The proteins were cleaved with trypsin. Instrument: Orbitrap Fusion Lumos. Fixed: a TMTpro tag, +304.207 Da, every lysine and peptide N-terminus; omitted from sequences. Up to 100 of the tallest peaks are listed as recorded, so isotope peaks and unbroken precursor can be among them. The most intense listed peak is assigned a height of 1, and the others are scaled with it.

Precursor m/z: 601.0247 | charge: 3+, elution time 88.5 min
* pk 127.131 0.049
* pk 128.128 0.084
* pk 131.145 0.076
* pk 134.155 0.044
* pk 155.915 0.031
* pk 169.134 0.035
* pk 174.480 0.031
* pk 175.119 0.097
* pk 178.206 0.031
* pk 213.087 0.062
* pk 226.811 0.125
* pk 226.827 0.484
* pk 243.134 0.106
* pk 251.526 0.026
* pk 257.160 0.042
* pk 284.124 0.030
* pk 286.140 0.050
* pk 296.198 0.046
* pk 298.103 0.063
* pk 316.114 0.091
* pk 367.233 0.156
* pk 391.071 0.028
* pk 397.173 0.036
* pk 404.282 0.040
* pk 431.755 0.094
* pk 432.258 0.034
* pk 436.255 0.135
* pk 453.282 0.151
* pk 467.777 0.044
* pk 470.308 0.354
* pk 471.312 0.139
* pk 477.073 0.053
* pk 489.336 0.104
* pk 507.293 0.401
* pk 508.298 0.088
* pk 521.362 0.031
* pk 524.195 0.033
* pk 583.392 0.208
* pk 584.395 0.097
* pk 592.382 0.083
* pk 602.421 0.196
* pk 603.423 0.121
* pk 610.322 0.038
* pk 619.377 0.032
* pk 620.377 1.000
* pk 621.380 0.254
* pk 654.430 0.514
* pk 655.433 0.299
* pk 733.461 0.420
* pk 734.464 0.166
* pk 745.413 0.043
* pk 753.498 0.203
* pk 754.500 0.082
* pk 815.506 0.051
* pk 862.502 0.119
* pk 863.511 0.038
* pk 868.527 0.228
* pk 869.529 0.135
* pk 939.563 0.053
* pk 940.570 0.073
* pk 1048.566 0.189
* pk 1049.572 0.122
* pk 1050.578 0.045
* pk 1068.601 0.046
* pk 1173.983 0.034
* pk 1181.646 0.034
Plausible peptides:
  MALLEADVALPVVR, 99%
Mass error: +1.0 ppm; Explained intensity: 75%; Cleavages seen: 11 of 13; Neutral mass: 1800.052 Da; Order not fixed by the main ion series: P11-V13
Identified fragments:
127.131 reporter
128.128 reporter
131.145 reporter
134.155 reporter
175.119 y1
243.134 internal-LE
257.160 y2-17
286.140 internal-ADV
296.198 internal-PVV
298.103 internal-EAD-18
316.114 internal-EAD
436.255 b1
453.282 y4-17
470.308 y4
471.312 y4 isotope
507.293 b2
508.298 b2 isotope
583.392 y5
584.395 y5 isotope
592.382 a3
620.377 b3
621.380 b3 isotope
654.430 y6
655.433 y6 isotope
733.461 b4
734.464 b4 isotope
753.498 y7
754.500 y7 isotope
862.502 b5
863.511 b5 isotope
868.527 y8
869.529 y8 isotope
939.563 y9
1048.566 b7
1049.572 b7 isotope
1050.578 b7 2nd isotope
1068.601 y10